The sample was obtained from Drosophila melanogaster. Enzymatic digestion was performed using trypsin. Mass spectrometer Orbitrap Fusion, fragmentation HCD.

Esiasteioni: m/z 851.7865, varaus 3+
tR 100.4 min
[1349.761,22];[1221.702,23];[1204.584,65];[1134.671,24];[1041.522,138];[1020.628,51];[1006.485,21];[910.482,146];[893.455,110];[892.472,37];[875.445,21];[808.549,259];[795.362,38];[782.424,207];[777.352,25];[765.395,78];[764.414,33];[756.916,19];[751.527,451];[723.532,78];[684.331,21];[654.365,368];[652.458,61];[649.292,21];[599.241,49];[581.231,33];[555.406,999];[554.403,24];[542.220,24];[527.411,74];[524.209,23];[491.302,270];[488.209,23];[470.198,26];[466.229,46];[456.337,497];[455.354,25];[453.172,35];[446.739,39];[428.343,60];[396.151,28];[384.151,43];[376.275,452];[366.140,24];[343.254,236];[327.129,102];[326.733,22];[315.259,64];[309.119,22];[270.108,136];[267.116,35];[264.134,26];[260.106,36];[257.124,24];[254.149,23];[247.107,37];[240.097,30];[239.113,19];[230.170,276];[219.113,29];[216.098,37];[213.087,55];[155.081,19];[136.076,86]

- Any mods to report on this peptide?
  Yes, as follows: a TMT 6/10/11-plex tag on the N-terminus and a TMT 6/10/11-plex tag on K19.

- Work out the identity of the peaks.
  376.275 is y1 +K[TMT6plex], 491.302 is y2 +D, 654.365 is y3 +Y, 782.424 is y4 +Q, 910.482 is y5 +Q, 1041.522 is y6 +M, 1204.584 is y7 +Y, 343.254 is b1 +[TMT6plex]-L, 456.337 is b2 +I, 555.406 is b3 +V, 652.458 is b4 +P, 751.527 is b5 +V, 808.549 is b6 +G, 1020.628 is b8 +PD, 1134.671 is b10 +GG, 1221.702 is b11 +S, 1349.761 is b12 +Q, 764.414 is y4-18, 765.395 is y4-17, 892.472 is y5-18, 893.455 is y5-17, 446.739 is y5-18^2+, 315.259 is a1, 428.343 is a2, 527.411 is a3, 723.532 is a5, 155.081 is internal-GP, 213.087 is internal-PD, 216.098 is internal-SQ, 254.149 is internal-PVG, 257.124 is internal-QQ, 260.106 is internal-MQ, 270.108 is internal-GPD, 327.129 is internal-GPDG, 466.229 is internal-PVGPD, 542.220 is internal-PDGGSQ, 136.076 is Y immonium, 230.170 is intact tag

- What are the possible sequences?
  {"[TMT6plex]-LIVPVGPDGGSQYMQQYDK[TMT6plex]": 0.99}